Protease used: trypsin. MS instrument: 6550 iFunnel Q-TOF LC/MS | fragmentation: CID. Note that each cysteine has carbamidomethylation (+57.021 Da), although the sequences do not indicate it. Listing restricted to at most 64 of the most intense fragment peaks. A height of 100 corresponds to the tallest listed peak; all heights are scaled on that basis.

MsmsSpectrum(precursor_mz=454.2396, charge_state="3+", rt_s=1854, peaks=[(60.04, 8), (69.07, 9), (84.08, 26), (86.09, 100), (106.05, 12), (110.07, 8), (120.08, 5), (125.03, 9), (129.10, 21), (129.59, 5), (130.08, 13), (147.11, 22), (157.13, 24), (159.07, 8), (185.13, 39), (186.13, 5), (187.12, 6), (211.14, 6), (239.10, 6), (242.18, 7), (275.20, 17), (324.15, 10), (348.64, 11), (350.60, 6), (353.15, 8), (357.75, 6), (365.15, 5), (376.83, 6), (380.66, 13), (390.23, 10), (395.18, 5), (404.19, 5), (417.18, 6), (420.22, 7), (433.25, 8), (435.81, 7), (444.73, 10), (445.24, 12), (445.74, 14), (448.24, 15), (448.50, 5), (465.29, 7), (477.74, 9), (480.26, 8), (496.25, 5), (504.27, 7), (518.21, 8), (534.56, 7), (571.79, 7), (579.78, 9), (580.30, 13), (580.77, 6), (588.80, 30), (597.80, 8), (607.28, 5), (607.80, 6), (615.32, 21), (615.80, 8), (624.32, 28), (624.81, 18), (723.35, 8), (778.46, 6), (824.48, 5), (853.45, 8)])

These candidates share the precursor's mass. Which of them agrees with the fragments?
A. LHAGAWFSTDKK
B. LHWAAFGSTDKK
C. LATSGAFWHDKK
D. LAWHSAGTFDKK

Candidate D, LAWHSAGTFDKK.

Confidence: 99%
Peak labels: Imm-L/I = 86.09, Imm-H = 110.07, y1 = 147.11, a2 = 157.13, int SA = 159.07, b2 = 185.13, y2 = 275.20, int WH = 324.15, y3 = 390.23, int AWH = 395.18, y10-H2O^2+ = 579.78, y10^2+ = 588.80, b11^2+ = 607.80, y11-H2O^2+ = 615.32, y11-NH3^2+ = 615.80, y11^2+ = 624.32, b7 = 723.35, y8 = 853.45